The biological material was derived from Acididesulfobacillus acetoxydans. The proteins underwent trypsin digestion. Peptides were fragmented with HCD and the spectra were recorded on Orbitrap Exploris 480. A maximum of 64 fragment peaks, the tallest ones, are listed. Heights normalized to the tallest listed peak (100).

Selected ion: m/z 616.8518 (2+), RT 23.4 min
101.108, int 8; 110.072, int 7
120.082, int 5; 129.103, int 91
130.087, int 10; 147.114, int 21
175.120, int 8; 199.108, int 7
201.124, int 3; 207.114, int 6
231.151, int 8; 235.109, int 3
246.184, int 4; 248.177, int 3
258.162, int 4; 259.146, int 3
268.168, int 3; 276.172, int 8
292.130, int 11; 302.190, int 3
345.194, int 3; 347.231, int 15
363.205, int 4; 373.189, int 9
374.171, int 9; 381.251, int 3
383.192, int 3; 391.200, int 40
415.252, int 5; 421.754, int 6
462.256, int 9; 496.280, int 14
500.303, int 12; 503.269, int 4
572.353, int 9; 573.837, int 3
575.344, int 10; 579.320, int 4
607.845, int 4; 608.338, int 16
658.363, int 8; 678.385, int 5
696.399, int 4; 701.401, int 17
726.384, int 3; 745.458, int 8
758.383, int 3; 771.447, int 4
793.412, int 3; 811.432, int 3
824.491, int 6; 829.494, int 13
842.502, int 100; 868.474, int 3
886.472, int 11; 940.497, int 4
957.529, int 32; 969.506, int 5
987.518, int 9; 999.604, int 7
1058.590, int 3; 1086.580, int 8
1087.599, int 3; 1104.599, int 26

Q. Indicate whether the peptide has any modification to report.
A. No reportable modification.

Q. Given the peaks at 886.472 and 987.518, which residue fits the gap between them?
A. They sit 101.046 apart, and that matches threonine (T) (residue mass 101.048).

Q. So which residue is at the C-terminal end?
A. Residue: lysine (K).

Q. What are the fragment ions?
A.
147.114	y1
246.184	y2
347.231	y3
462.256	y4
575.344	y5
745.458	y7
842.502	y8
421.754	y8++
957.529	y9
1104.599	y10
276.172	b2
391.200	b3
658.363	b6
771.447	b7
886.472	b8
987.518	b9
1086.580	b10
129.103	y1-H2O
130.087	y1-NH3
824.491	y8-H2O
940.497	y9-NH3
258.162	b2-H2O
259.146	b2-NH3
373.189	b3-H2O
374.171	b3-NH3
969.506	b9-H2O
101.108	a1
248.177	a2
363.205	a3
1058.590	a10
607.845	precursor-H2O++
608.338	precursor-NH3++
201.124	int(TV)
268.168	int(PGI)
381.251	int(PGIL)
383.192	int(DPGI)
496.280	int(PGILD)
120.082	immonium F

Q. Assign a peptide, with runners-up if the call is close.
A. KFDPGILDTVK
Estimated confidence: very high, 99%
Probably mixed in: SFGLKEAAALAR, 2+, precursor 617.35. Ions: y1 175.120, b2 235.109, b3 292.130, y6 572.353, y7 701.401, y8 829.494, y10 999.604